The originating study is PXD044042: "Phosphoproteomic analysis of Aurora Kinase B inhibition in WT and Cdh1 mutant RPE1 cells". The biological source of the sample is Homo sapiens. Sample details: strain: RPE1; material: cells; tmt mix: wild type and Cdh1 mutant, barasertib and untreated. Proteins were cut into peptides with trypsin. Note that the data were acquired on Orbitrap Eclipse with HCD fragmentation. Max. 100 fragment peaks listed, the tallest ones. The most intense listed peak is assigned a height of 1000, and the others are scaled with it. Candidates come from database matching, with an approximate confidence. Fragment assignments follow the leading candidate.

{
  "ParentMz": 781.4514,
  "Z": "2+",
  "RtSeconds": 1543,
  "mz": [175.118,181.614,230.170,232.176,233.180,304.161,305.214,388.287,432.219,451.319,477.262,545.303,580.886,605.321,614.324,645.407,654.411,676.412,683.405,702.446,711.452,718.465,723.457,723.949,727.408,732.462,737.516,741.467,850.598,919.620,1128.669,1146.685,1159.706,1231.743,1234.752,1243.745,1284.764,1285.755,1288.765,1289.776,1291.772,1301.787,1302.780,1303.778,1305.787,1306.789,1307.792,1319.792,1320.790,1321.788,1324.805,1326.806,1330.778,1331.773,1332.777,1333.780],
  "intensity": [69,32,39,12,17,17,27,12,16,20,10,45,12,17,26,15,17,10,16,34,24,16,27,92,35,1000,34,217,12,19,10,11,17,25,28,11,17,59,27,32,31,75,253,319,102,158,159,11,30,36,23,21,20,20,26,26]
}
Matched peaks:
  175.12 y1
  304.16 y2
  432.22 y3
  545.30 y4
  737.52 b1
  850.60 b2
  614.32 y5-H3PO4
  727.41 y6-H3PO4
  919.62 b3-H3PO4
  580.89 b5-H3PO4 2+
  645.41 b6-H3PO4 2+
  732.46 p-H3PO4 2+
  305.21 cleaved tag
Proposed sequence: (+304.21)-K(+304.21)LS(+79.97)LQER - 0.99
Calculated mass: 1560.8886 Da | Error: -0.2 ppm | Intensity explained: 38% | Bonds covered: 6 of 6 | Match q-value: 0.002 | Order not fixed by the main ion series: none